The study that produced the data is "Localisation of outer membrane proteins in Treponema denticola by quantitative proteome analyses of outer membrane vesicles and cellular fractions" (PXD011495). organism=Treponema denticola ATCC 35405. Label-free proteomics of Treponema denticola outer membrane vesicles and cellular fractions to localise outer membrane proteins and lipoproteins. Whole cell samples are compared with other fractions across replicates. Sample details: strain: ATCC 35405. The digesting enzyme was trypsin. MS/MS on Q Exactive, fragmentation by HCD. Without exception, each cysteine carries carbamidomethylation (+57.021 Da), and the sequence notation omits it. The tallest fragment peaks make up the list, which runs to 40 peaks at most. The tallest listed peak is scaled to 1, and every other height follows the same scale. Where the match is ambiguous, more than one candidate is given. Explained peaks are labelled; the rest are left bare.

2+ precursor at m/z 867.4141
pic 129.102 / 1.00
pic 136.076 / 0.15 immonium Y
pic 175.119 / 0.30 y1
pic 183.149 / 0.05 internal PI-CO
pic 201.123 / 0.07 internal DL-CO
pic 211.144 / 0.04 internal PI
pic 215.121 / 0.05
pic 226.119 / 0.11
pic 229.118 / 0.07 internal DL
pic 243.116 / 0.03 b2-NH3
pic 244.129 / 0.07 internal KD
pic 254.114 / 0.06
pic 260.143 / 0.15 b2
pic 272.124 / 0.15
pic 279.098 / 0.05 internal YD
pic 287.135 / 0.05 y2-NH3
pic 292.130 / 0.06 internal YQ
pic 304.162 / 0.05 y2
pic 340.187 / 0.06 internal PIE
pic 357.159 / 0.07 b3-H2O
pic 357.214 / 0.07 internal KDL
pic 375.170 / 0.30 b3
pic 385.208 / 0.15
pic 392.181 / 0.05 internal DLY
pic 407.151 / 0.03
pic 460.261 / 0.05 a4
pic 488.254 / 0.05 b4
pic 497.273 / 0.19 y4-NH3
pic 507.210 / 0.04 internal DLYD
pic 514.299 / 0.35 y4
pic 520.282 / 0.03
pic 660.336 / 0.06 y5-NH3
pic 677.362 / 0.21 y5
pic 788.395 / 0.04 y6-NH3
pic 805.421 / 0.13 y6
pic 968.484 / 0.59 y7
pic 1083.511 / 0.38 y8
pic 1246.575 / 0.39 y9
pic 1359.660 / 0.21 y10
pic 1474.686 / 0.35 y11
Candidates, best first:
* MKDLYDYQYPIER | 0.99
Modified residues: none | Elemental formula: C79H116N18O24S | Calculated mass: 1732.8131 Da | Bonds covered: 10 of 12 | From protein: Cytoplasmic filament protein A (cfpA, Q73PF7) | Position in protein: 508-520 | Organism: Treponema denticola | Measured neutral mass: 1732.814 Da | Order not fixed by the main ion series: M1-K2, P10-I11